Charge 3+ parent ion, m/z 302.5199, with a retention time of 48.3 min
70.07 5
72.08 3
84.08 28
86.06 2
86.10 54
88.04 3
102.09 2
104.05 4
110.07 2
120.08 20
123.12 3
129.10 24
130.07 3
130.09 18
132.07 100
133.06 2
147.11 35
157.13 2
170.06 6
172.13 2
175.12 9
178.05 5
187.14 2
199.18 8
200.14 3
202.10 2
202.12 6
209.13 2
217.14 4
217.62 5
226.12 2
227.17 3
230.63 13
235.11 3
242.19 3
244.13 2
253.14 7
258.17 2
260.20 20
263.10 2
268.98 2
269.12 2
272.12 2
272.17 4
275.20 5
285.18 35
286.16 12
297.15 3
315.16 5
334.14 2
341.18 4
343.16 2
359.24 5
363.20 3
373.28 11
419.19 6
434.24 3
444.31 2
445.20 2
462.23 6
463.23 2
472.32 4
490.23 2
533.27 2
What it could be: {"AKDFALLK": "99%"}
PTMs: none
Formula: C43H72N10O11
Intensity explained: 45%
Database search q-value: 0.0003
Protein match: Chaperone protein HtpG (PBR_1050, D8DST1)
Peak identities: imm K-NH3 at 84.08, imm L/I at 86.10, imm D at 88.04, imm F at 120.08, y1-H2O at 129.10, y1-NH3 at 130.09, y1 at 147.11, y3 2+ at 187.14, b2 at 200.14, y2-H2O at 242.19, y2 at 260.20, b3-H2O at 297.15, b3 at 315.16, internal-DFA at 334.14, y3 at 373.28, a4 at 434.24, y4 at 444.31, b4-NH3 at 445.20, b4 at 462.23, b5 at 533.27

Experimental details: Biological source: Segatella baroniae B14. Protein extraction, SDS-PAGE, in-gel tryptic digest, STAGE tips; nano-LC (C18, 110 min gradient) on Q Exactive HF-X, label-free quantification with MaxQuant. Sample conditions: strain: B14; material: cells; medium: M2-B. Protein cleavage by trypsin. Fragmentation = HCD.